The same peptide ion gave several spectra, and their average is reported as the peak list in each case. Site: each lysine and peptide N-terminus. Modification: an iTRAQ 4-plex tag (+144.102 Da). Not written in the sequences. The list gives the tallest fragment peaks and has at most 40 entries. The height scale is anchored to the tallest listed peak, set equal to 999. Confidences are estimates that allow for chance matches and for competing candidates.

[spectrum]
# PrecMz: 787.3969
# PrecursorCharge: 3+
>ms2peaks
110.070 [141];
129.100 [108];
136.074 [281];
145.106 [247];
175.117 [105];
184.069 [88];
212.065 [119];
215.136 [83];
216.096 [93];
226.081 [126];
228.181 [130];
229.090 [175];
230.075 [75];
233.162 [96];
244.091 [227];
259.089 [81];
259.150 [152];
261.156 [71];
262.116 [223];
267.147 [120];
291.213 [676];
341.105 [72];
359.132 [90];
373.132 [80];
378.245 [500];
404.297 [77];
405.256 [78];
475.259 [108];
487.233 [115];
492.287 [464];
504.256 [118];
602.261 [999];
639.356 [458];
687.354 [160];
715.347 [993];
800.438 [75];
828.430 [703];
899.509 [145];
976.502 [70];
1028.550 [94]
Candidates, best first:
1) NNNDLIFNNEEIFFNSK, probability 99%
Modified residues: only the fixed ones | Molecular formula: C100[13C]6H158N26[15N]2O33 | Calculated monoisotopic mass: 2359.1688 Da | Bond coverage: 11 of 16 | Order not fixed by the main ion series: F7-E10, I12-F13
Ion assignments:
m/z 291.213: y1
m/z 378.245: y2
m/z 492.287: y3
m/z 639.356: y4
m/z 899.509: y6
m/z 1028.550: y7
m/z 259.150: b1
m/z 487.233: b3
m/z 602.261: b4
m/z 715.347: b5
m/z 828.430: b6
m/z 475.259: y3-NH3
m/z 687.354: a5
m/z 800.438: a6
m/z 216.096: int. NE-CO
m/z 226.081: int. NE-H2O
m/z 229.090: int. NN
m/z 230.075: int. ND
m/z 233.162: int. IF-CO
m/z 244.091: int. NE
m/z 259.089: int. EE
m/z 261.156: int. IF
m/z 262.116: int. FN
m/z 373.132: int. NEE
m/z 145.106: whole tag

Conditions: The origin of the sample is Plasmodium falciparum. Peptides were fragmented with HCD.